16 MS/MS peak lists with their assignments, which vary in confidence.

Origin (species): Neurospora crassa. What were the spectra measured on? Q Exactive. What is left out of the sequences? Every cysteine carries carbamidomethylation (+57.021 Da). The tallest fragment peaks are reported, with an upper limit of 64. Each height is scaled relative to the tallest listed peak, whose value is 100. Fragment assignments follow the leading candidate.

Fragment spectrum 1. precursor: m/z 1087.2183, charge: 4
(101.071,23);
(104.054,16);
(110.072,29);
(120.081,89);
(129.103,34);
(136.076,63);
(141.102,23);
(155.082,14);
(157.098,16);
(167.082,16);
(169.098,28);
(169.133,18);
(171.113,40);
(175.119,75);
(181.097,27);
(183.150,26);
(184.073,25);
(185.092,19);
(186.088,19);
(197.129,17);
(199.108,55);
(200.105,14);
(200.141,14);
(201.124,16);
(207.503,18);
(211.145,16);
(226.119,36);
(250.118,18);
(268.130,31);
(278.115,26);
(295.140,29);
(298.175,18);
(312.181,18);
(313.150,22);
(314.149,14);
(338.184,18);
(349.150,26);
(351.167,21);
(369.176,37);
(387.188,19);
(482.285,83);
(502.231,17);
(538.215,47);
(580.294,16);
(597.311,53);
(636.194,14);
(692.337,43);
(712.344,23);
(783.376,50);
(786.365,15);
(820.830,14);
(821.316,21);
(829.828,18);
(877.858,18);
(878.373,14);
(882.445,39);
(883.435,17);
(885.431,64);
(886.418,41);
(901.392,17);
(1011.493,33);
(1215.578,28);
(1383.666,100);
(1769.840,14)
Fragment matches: nothing assigned
Proposed sequence: unidentified
Precursor neutral mass: 4344.844 Da

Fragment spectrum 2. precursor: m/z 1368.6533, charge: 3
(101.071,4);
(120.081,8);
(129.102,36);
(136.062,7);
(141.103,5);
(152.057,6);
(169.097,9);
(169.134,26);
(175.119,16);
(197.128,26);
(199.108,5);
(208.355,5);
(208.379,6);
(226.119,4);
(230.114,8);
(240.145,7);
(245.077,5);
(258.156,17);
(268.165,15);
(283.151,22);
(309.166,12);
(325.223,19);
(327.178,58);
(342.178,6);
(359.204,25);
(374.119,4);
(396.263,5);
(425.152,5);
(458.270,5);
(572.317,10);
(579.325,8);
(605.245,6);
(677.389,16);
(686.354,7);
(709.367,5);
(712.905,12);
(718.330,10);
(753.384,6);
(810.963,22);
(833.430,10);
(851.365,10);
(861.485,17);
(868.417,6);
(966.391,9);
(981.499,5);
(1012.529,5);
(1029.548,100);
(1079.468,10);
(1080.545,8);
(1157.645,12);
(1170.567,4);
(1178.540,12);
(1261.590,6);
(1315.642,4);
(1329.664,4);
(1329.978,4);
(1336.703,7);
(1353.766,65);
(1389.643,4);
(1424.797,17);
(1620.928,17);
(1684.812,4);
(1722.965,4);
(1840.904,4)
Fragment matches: nothing assigned
Proposed sequence: unassigned
Precursor neutral mass: 4102.938 Da

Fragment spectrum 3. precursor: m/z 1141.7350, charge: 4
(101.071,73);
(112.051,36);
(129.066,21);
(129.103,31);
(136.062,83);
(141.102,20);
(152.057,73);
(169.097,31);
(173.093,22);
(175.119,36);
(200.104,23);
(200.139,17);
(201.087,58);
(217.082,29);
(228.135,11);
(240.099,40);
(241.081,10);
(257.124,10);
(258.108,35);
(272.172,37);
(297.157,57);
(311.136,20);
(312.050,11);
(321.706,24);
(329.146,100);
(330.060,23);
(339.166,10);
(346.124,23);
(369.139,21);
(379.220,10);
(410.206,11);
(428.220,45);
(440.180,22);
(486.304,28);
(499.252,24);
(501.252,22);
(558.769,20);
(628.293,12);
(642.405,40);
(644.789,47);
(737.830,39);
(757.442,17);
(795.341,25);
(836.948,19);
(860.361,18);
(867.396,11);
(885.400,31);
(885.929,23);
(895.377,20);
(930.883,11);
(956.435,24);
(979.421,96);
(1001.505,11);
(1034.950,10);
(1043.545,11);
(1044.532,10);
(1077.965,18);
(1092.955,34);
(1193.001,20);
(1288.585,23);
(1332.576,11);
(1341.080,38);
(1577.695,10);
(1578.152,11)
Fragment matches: nothing assigned
Proposed sequence: unknown
Precursor neutral mass: 4562.911 Da

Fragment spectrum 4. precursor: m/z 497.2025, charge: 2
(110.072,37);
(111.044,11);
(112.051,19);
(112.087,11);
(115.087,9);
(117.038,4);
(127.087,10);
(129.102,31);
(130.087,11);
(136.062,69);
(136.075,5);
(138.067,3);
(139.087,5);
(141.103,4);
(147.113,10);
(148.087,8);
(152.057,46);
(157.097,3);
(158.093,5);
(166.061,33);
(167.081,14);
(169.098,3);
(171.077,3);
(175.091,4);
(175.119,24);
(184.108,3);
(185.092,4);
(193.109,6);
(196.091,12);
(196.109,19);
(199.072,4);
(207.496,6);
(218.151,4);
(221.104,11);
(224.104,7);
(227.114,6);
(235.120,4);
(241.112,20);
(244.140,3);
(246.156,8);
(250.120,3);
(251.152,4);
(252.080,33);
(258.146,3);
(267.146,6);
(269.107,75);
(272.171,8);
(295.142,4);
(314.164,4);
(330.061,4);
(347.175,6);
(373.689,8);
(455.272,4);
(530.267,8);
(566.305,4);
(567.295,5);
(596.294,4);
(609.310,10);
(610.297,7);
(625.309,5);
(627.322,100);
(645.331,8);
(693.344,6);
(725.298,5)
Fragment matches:
m/z 110.072: imm. H
m/z 112.087: imm. R-NH3
m/z 158.093: y1-NH3
m/z 175.119: y1
m/z 241.112: a2
m/z 246.156: y2
m/z 269.107: b2
m/z 314.164: y7-H3PO4++
m/z 530.267: y6-H3PO4
m/z 627.322: y7-H3PO4
m/z 725.298: y7
Proposed sequence: MHPGT[+79.9663]GSAR
Posterior probability: 0.80
Next best: MHPGTGS[+79.9663]AR - 0.15
The doubt is over which residue is modified.
Precursor neutral mass: 992.390 Da

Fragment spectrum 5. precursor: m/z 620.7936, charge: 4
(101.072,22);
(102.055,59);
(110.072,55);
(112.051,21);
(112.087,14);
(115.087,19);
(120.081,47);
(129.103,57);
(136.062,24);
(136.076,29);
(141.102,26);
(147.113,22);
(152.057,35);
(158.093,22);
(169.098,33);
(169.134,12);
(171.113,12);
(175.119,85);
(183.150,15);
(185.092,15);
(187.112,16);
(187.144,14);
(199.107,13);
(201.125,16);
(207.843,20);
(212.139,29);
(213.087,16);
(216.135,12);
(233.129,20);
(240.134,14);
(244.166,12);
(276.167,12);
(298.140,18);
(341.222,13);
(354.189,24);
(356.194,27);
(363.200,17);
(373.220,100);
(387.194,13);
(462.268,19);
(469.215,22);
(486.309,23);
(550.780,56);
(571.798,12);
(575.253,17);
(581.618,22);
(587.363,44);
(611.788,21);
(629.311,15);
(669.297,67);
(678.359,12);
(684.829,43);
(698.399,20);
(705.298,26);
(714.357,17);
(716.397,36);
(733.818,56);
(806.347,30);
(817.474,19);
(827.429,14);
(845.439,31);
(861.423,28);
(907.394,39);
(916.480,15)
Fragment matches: nothing assigned
Proposed sequence: no peptide assigned
Precursor neutral mass: 2479.145 Da

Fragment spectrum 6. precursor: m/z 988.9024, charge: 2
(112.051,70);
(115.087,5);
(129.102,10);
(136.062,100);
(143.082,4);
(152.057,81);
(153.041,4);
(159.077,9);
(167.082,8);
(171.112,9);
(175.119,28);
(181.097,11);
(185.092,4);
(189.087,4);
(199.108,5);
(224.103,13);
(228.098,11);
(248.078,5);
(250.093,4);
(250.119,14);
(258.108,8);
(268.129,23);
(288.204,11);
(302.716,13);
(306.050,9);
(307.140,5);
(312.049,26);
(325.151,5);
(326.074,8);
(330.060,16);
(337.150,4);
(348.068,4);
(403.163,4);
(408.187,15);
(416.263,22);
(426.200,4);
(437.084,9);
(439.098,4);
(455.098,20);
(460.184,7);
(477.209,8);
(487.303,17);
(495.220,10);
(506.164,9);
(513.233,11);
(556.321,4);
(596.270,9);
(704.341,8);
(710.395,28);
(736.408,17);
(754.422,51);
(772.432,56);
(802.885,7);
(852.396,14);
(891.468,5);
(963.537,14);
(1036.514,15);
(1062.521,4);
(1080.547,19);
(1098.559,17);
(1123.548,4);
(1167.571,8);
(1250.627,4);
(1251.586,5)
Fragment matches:
m/z 159.077: b2
m/z 175.119: y1
m/z 228.098: b3-H3PO4
m/z 288.204: y2
m/z 325.151: b4-H3PO4
m/z 326.074: b3
m/z 416.263: y4
m/z 426.200: b5-H3PO4
m/z 487.303: y5
m/z 506.164: b5-H2O
m/z 513.233: b6-H3PO4
m/z 556.321: y6-H2O
m/z 754.422: y8-H2O
m/z 772.432: y8
m/z 1080.547: y11-H2O
m/z 1098.559: y11
m/z 1167.571: y12-H3PO4
Proposed sequence: TGS[+79.9663]PTSTS[+79.9663]PNDPTSAGAIR
Posterior probability: 0.60
Next best: TGS[+79.9663]PTSTSPNDPTS[+79.9663]AGAIR - 0.30
The doubt is over which residue is modified.
Precursor neutral mass: 1975.790 Da

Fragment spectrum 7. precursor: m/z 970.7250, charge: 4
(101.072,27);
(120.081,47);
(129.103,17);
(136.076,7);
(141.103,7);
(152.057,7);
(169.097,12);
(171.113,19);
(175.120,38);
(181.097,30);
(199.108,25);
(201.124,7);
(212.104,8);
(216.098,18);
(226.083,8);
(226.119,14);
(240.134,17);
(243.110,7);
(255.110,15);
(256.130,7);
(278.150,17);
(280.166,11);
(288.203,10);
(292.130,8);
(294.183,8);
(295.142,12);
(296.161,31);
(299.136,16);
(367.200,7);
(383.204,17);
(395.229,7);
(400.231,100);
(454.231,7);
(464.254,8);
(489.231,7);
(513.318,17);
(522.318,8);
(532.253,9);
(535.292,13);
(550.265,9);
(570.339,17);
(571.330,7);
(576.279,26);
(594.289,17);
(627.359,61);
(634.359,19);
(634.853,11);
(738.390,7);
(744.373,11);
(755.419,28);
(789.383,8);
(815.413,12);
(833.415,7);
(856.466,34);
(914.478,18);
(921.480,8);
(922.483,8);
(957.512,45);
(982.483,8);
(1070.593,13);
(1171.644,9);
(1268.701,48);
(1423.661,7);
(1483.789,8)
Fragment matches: nothing assigned
Proposed sequence: no peptide assigned
Precursor neutral mass: 3878.871 Da

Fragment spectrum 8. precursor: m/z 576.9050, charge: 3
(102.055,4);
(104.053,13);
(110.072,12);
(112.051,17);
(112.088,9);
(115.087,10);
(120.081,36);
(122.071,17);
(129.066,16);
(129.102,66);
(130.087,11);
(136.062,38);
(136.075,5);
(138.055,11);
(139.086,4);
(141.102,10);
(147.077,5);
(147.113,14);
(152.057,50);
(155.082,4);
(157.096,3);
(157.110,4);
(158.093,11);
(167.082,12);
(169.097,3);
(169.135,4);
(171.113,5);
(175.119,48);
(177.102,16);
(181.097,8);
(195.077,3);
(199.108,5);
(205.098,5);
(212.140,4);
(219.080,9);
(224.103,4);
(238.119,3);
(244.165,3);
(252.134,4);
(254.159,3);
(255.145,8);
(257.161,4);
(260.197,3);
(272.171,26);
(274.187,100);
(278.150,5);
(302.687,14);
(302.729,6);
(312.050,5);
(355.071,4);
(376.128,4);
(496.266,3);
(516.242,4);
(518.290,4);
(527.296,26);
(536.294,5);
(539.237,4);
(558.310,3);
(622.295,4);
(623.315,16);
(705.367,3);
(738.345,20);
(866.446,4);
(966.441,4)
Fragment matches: nothing assigned
Proposed sequence: no confident match
Precursor neutral mass: 1727.693 Da

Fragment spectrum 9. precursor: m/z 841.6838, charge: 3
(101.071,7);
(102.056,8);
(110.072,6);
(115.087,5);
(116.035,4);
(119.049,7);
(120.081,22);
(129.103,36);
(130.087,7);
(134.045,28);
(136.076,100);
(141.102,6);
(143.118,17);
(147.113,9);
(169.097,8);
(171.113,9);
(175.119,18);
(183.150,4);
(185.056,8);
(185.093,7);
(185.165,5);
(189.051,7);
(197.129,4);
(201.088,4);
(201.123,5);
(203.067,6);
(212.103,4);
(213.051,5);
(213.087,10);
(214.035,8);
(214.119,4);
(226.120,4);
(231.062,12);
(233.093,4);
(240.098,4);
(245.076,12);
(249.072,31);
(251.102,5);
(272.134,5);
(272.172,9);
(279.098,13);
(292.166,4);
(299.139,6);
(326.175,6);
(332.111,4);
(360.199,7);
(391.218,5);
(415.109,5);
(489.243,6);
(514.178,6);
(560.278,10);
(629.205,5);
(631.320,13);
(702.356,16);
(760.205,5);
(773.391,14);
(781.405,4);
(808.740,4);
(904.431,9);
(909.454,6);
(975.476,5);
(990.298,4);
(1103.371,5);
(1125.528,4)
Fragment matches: nothing assigned
Proposed sequence: none found
Precursor neutral mass: 2522.030 Da

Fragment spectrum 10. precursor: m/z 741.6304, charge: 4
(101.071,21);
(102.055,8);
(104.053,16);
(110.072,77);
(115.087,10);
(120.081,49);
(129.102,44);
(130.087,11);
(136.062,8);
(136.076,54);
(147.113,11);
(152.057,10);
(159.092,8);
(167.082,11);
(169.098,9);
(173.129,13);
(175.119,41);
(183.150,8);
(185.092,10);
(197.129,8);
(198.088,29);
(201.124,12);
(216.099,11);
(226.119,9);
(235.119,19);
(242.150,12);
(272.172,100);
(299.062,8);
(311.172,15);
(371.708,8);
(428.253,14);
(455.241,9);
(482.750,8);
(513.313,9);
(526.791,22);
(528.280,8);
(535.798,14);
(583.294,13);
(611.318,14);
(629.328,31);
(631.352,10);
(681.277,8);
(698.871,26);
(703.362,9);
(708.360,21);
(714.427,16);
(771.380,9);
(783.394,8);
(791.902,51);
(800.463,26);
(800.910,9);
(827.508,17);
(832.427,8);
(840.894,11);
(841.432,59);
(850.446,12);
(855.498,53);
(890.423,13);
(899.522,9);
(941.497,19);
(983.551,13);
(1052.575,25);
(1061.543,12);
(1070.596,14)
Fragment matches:
m/z 101.071: imm. Q
m/z 102.055: imm. E
m/z 173.129: int SL-CO
m/z 175.119: y1
m/z 197.129: int PV
m/z 198.088: int QS-H2O
m/z 201.124: int SL
m/z 216.099: int QS
m/z 242.150: int IQ
m/z 272.172: y2
m/z 371.708: b6++
m/z 428.253: b7++
m/z 455.241: y4-H3PO4
m/z 526.791: b9-H2O++
m/z 528.280: b4
m/z 535.798: b9++
m/z 583.294: y6-H3PO4
m/z 611.318: b5-H2O
m/z 629.328: b5
m/z 681.277: y6
m/z 698.871: y14-H3PO4++
m/z 771.380: y8-H3PO4
m/z 791.902: y16-H3PO4++
m/z 827.508: a7
m/z 840.894: y16++
m/z 841.432: y17-H3PO4++
m/z 855.498: b7
m/z 890.423: y17++
m/z 941.497: y19-H3PO4++
m/z 983.551: b8
m/z 1052.575: b9-H2O
m/z 1070.596: b9
Proposed sequence: REIETLIQSLVGESRPVSVSTGANS[+79.9663]PR via the M+1 peak
Posterior probability: 0.99
Next best: none in contention
Molecular formula: C121H209N38O46P
Calculated monoisotopic mass: 2961.4921 Da
Matched intensity: 56%
Bonds covered: 11 of 26
Precursor neutral mass: 2962.492 Da (M+1 peak)
Order not fixed by the main ion series: R1-E4, G12-T21, G22-S25

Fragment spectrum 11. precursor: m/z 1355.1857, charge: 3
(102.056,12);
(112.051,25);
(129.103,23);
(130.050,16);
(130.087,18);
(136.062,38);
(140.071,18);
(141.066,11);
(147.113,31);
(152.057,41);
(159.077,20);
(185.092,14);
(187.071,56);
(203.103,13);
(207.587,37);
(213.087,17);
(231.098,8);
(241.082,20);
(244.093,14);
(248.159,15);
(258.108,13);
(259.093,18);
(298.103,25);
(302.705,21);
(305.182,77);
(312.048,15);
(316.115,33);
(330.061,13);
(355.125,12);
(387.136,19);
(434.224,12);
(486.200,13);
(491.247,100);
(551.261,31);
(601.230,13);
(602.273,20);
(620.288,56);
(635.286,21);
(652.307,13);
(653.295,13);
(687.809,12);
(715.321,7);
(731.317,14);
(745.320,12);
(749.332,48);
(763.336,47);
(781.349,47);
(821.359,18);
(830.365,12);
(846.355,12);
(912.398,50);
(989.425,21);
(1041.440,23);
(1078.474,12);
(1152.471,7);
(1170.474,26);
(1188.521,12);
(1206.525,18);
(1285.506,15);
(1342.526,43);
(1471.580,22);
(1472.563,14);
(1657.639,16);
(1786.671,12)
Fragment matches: nothing assigned
Proposed sequence: unknown
Precursor neutral mass: 4062.535 Da

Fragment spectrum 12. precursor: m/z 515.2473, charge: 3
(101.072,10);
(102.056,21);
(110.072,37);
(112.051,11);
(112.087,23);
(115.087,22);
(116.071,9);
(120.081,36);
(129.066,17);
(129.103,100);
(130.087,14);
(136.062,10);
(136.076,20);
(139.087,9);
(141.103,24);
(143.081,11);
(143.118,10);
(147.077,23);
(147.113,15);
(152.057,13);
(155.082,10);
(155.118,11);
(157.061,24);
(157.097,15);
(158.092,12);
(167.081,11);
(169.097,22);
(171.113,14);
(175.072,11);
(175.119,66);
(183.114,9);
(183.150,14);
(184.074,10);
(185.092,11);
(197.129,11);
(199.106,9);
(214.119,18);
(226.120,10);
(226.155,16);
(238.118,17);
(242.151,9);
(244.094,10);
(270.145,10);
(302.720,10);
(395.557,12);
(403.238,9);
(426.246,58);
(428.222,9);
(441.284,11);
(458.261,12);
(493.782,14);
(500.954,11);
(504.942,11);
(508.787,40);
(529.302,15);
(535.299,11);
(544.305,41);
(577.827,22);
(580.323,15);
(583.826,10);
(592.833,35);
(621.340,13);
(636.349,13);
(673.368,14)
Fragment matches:
m/z 112.087: imm. R-NH3
m/z 120.081: imm. F
m/z 147.077: a2
m/z 157.061: b2-H2O
m/z 158.092: y1-NH3
m/z 175.072: b2
m/z 175.119: y1
m/z 244.094: b3-H2O
m/z 270.145: int PAT
m/z 428.222: y4-H3PO4
m/z 458.261: y8-H3PO4++
m/z 508.787: y9-H3PO4++
m/z 544.305: y10-H3PO4++
m/z 592.833: y11-H3PO4++
m/z 636.349: y12-H3PO4++
Proposed sequence: SSSPATALFRPSS[+79.9663]R
Posterior probability: 0.55
Next best: SSSPATALFRPS[+79.9663]SR - 0.40
The doubt is over which residue is modified.
Precursor neutral mass: 1542.720 Da

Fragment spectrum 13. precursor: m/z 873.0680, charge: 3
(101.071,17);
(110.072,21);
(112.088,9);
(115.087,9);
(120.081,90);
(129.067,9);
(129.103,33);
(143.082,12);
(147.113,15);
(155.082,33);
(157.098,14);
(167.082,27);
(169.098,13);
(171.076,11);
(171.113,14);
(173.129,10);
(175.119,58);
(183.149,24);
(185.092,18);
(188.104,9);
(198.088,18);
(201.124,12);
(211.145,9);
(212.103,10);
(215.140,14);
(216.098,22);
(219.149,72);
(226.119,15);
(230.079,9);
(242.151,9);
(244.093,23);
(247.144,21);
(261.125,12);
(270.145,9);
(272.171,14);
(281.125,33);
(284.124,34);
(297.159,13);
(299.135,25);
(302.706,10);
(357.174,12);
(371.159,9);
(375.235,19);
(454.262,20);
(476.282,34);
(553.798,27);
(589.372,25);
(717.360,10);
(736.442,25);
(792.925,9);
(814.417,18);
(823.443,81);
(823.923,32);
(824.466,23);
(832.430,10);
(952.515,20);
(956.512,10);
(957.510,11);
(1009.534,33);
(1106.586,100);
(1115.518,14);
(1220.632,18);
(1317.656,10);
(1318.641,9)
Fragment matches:
m/z 101.071: imm. Q
m/z 112.088: imm. R-NH3
m/z 120.081: imm. F
m/z 129.103: int VG-CO
m/z 155.082: int PG
m/z 157.098: int VG
m/z 167.082: int PS-H2O
m/z 171.113: int LG
m/z 173.129: int SI-CO
m/z 175.119: y1
m/z 185.092: int PS
m/z 201.124: int SI
m/z 212.103: int NP
m/z 215.140: int LT
m/z 216.098: int DQ-CO
m/z 219.149: a2
m/z 230.079: int GGD
m/z 242.151: int QL
m/z 244.093: int DQ
m/z 247.144: b2
m/z 281.125: int NPS-H2O
m/z 284.124: int PGE
m/z 299.135: int NPS
m/z 357.174: int DQL
m/z 371.159: int PGES
m/z 375.235: y3
m/z 476.282: y4
m/z 553.798: y10++
m/z 589.372: y5
m/z 717.360: b7
m/z 736.442: y6
m/z 952.515: y8
m/z 1009.534: y9
m/z 1106.586: y10
m/z 1115.518: b12-H3PO4
m/z 1220.632: y11
Proposed sequence: FVGGDQLGS[+79.9663]TGNPSNPGESFLTSIR
Posterior probability: 0.50
Next best: FVGGDQLGST[+79.9663]GNPSNPGESFLTSIR - 0.25; FVGGDQLGSTGNPS[+79.9663]NPGESFLTSIR - 0.20
The doubt is over which residue is modified.
Precursor neutral mass: 2616.182 Da

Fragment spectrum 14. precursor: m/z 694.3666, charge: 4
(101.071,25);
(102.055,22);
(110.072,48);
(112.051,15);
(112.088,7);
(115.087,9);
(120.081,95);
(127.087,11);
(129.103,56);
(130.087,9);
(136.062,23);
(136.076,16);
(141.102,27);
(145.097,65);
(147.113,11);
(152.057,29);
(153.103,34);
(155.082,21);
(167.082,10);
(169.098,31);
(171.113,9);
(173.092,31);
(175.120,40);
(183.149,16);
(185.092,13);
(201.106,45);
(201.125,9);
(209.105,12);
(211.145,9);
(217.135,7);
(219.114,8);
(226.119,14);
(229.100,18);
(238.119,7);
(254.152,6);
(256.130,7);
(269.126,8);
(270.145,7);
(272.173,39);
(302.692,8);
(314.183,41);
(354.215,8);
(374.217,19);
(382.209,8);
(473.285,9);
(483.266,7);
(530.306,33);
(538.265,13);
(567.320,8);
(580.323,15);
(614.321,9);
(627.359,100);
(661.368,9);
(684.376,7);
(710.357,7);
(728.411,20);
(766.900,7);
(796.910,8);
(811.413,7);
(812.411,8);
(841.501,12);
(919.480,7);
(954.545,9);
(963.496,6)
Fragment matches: nothing assigned
Proposed sequence: no reliable match
Precursor neutral mass: 2773.437 Da

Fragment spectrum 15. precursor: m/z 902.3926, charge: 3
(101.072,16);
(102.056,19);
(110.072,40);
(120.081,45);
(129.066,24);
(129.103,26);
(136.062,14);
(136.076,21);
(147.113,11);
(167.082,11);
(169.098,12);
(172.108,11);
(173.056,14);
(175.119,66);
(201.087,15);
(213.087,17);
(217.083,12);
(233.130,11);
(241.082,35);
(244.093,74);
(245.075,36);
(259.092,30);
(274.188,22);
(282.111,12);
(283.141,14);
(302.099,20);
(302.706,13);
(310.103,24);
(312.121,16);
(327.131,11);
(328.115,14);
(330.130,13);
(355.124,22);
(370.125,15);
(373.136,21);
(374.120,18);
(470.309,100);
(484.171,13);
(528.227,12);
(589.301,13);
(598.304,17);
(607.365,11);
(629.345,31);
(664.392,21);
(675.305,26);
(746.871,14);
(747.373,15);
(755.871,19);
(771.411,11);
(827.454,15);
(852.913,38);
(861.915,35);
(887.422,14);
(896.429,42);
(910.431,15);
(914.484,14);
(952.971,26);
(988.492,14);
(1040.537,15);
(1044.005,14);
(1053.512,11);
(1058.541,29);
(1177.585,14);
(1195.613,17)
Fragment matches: nothing assigned
Proposed sequence: unknown
Precursor neutral mass: 2704.156 Da

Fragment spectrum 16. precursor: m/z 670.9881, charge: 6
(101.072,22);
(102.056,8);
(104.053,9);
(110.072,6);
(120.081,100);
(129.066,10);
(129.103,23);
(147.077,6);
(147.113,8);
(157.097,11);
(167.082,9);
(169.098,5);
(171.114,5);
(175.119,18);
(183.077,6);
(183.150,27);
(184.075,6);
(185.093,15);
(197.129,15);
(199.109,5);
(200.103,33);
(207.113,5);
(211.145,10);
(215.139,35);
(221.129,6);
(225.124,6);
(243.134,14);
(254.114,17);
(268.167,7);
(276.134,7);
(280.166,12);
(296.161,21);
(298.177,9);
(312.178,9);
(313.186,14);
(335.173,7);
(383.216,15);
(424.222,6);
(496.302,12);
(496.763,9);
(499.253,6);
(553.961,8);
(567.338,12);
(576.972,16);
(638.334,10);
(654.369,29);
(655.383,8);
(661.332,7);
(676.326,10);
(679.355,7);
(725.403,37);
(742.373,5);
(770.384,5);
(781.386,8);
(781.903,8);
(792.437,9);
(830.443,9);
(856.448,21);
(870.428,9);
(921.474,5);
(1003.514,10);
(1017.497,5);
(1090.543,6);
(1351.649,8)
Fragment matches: nothing assigned
Proposed sequence: none found
Precursor neutral mass: 4019.885 Da